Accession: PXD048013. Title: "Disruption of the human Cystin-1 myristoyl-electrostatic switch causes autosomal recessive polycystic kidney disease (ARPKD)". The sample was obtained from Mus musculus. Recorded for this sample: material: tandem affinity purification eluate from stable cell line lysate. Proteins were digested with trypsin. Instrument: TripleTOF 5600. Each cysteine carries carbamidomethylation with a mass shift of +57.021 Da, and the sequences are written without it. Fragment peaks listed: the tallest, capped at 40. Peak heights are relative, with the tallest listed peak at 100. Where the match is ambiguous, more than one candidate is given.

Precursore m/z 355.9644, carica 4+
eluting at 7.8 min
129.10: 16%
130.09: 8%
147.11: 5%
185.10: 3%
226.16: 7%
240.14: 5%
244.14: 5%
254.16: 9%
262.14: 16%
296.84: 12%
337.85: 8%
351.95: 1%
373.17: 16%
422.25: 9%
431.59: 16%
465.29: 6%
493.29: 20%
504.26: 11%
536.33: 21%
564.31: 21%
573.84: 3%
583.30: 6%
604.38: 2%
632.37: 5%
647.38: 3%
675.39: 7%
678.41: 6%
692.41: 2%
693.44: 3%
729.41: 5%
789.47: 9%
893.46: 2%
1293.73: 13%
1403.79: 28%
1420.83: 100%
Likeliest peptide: KPRPAAAPKLEDK, firm
Mods: none; Formula: C63H109N19O18; Share of listed intensity explained: 61%; Bond coverage: 7 of 12; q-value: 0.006; Residues the ladder does not order: R3-A7, L10-E11
Fragment annotation:
129.10  y1-H2O
147.11  y1
226.16  b2
262.14  y2
373.17  y3-H2O
422.25  int. PRPA
431.59  y12³⁺
493.29  int. PRPAA
504.26  y4
583.30  int. PKLED
632.37  y5
675.39  b7-NH3
692.41  b7
729.41  y6
789.47  b8
1420.83  parent